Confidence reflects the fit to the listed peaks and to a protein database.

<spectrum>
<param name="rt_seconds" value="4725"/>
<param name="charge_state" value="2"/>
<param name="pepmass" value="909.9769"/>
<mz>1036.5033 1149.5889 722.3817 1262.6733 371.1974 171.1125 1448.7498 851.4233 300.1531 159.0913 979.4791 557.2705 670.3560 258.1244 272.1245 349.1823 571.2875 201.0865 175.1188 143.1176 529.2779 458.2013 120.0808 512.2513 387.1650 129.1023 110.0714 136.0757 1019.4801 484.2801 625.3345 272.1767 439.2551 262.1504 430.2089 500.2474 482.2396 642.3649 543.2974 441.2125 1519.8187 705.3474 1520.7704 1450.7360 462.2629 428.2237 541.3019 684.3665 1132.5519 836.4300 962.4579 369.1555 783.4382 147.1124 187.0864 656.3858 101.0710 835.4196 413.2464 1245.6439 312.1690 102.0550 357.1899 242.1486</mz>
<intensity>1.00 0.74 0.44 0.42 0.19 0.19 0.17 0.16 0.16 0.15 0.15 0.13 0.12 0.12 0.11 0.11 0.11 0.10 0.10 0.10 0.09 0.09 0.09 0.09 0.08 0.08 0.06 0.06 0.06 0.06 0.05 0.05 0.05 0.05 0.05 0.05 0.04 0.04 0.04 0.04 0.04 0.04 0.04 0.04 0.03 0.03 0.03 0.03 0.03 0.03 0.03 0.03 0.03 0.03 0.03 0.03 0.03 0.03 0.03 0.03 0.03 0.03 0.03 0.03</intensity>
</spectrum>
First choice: VAEAWLLGQEPYLSSR
Conf.: near certain
Mods: none; Elemental formula: C83H127N21O25; Mass error: +4.4 ppm; Intensity explained: 78%; Bonds covered: 14 of 15; Source protein: Spectrin beta chain, non-erythrocytic 1 (SPTBN1, Q01082); Observed mass: 1817.939 Da
Fragment ions: 175.1188 = y1, 262.1504 = y2, 349.1823 = y3, 462.2629 = y4, 625.3345 = y5, 722.3817 = y6, 851.4233 = y7, 979.4791 = y8, 1036.5033 = y9, 1149.5889 = y10, 1262.6733 = y11, 1448.7498 = y12, 171.1125 = b2, 300.1531 = b3, 557.2705 = b5, 670.3560 = b6, 783.4382 = b7, 962.4579 = y8-NH3, 1019.4801 = y9-NH3, 1132.5519 = y10-NH3, 1245.6439 = y11-NH3, 143.1176 = a2, 529.2779 = a5, 201.0865 = int(AE), 258.1244 = int(AW), 272.1245 = int(AEA), 369.1555 = int(EAW-H2O), 387.1650 = int(EAW), 458.2013 = int(AEAW), 500.2474 = int(EAWL), 101.0710 = immonium Q, 102.0550 = immonium E, 136.0757 = immonium Y, 159.0913 = immonium W

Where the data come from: Sample origin: Homo sapiens. Experimental condition: material: liver tissue; method: LC-MS/MS, Q Exactive HF. Ion dissociation was performed by HCD.